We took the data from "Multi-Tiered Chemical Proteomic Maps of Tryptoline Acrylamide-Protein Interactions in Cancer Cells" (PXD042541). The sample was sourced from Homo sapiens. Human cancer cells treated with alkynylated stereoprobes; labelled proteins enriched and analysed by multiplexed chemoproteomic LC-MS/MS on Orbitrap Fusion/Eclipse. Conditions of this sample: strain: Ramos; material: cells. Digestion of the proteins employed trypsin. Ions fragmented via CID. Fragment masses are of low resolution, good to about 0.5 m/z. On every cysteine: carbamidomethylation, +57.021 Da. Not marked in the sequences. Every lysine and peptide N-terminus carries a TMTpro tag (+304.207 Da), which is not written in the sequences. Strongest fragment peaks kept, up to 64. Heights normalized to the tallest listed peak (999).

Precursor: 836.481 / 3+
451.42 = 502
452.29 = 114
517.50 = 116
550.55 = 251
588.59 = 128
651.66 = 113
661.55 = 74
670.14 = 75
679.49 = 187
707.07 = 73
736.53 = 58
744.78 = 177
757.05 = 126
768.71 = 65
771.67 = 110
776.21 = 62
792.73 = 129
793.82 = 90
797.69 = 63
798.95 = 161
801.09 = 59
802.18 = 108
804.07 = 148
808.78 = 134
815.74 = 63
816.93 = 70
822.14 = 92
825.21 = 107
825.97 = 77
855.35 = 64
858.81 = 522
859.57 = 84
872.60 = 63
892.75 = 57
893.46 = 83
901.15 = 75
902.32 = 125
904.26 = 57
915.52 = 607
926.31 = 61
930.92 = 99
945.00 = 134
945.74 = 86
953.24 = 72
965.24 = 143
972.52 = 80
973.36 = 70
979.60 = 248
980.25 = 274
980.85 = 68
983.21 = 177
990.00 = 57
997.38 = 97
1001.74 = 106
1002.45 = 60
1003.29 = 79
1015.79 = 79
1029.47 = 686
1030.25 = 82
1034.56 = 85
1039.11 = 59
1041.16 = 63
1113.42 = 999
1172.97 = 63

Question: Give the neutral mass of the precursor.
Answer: Neutral mass = 3 × (m/z − 1.00728) = 2506.421 Da.

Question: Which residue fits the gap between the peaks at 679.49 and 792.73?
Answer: The gap amounts to 113.24; the matching residue is leucine or isoleucine (L/I) at residue mass 113.08.

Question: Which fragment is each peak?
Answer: 451.42 y1; 550.55 y2; 679.49 y3; 792.73 y4; 517.50 b2; 588.59 b3; 972.52 b7; 1172.97 b9; 651.66 b10(2+); 744.78 b11(2+); 802.18 b12(2+); 858.81 b13(2+); 979.60 b15(2+); 1029.47 b16(2+); 661.55 y3-H2O; 452.29 y1 isotope

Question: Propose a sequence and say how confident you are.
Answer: LVAPTEGSLEWDILEVK
Conf.: almost certain, 99%

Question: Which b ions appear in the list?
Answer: b2, b3, b7, b9, b10, b11, b12, b13, b15 and b16.

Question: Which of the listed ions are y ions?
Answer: y1, y2, y3 and y4.